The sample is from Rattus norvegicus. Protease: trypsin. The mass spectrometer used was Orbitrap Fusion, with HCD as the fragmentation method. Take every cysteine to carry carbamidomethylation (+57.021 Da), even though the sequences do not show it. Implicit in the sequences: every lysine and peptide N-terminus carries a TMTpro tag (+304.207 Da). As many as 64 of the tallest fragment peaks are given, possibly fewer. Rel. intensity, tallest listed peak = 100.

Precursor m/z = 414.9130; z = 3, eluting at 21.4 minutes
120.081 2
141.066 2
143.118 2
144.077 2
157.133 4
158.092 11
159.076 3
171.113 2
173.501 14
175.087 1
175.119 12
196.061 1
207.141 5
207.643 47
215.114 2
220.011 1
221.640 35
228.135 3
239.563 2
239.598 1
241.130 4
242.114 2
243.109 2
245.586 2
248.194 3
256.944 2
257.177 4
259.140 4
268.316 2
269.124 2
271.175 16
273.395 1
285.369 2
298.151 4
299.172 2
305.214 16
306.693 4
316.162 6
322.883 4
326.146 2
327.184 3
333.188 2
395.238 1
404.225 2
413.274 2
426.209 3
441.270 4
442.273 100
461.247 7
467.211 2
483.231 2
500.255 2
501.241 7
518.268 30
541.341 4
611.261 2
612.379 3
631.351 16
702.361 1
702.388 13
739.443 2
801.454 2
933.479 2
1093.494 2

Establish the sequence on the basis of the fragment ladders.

The 3+ precursor at m/z 414.9130 corresponds to a neutral mass of 1241.717 Da.

From a start of water plus a proton (19.018), the y ions read from the C-terminal end:
y1 175.119: +156.101 = R
y3 333.188: +158.069 = possibly A + S, or G + T
y4 404.225: +71.037 = A
y5 461.247: +57.022 = G
y6 518.268: +57.021 = G
y7 631.351: +113.083 = L/I
y8 702.388: +71.037 = A
y9 801.454: +99.066 = V
Remainder from the last y ion to MH+: 441.27 = H with the terminal +304.21

In the b series, reading runs from the N-terminus and begins at a proton (1.007):
b1 442.273: +441.266 = H with the terminal +304.21
b2 541.341: +99.068 = V
b3 612.379: +71.038 = A

So far the sequence reads HVALGGA(158.069 Da)R, with masses in place of the unread parts. L = Leu or Ile.

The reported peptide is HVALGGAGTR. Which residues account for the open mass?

GT weighs 158.069, for the gap of 158.069.
The peptide's calculated mass is 1241.717 Da.

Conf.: firm, 99%
Ion assignments:
442.273  b1
221.640  b1++
518.268  y6
271.175  b2++
305.214  tag ion
631.351  y7
702.388  y8
175.119  y1
158.092  y1-NH3
461.247  y5
501.241  y6-NH3
316.162  y3-NH3
541.341  b2
259.140  y2-NH3
306.693  b3++
612.379  b3
159.076  internal GT
228.135  internal LGG
404.225  y4
801.454  y9
171.113  internal VA
299.172  internal ALGG
500.255  y6-H2O
243.109  internal GGAG
141.066  internal GT-H2O
143.118  internal VA-CO
333.188  y3